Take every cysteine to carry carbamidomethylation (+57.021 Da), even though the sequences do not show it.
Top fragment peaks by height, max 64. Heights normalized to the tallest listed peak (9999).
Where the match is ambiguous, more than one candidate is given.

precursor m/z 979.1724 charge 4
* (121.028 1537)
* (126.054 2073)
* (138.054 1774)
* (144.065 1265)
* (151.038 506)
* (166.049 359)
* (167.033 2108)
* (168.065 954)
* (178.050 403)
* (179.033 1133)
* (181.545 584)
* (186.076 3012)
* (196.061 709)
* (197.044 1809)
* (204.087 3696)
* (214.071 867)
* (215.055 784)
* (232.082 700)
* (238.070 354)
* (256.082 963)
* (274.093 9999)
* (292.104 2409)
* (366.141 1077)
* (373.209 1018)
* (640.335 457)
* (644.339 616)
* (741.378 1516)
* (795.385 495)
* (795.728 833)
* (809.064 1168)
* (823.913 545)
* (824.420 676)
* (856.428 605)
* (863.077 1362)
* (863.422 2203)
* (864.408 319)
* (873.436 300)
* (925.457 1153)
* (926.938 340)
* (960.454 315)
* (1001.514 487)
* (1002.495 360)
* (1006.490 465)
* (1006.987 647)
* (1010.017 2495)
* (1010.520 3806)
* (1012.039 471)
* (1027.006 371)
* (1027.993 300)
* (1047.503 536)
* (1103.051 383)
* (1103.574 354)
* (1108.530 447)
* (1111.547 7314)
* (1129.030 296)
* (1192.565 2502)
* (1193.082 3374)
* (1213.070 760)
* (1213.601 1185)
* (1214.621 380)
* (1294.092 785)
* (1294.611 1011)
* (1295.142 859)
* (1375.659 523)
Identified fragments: none
Best hit: none found
Observed mass: 3912.660 Da

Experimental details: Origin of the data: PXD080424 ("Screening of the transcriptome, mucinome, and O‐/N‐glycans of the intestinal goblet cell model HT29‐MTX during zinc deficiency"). Derived from Homo sapiens. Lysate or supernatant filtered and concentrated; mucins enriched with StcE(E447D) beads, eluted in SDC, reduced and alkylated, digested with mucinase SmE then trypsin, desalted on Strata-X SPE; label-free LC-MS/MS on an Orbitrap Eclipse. Proteolysis was carried out with trypsin. Fragmentation: HCD; instrument: Orbitrap Eclipse.